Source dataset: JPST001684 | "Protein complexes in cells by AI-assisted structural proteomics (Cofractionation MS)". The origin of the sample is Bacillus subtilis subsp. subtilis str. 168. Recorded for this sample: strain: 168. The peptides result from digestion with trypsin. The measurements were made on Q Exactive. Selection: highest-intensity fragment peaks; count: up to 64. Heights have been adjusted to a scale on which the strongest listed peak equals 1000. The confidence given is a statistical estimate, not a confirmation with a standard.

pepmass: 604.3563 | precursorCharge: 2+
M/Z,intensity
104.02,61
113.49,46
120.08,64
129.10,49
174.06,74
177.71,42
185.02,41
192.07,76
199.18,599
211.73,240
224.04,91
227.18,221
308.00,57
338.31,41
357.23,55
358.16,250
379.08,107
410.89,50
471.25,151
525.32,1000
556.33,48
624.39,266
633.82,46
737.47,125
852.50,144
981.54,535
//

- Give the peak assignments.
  [(525.32, "y5+"), (624.39, "y6+"), (737.47, "y7+"), (852.50, "y8+"), (981.54, "y9+"), (227.18, "b2+"), (471.25, "b4+"), (199.18, "a2+"), (358.16, "internal IED")]

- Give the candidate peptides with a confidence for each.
  IIEDLVPPGVR
Posterior probability: 99%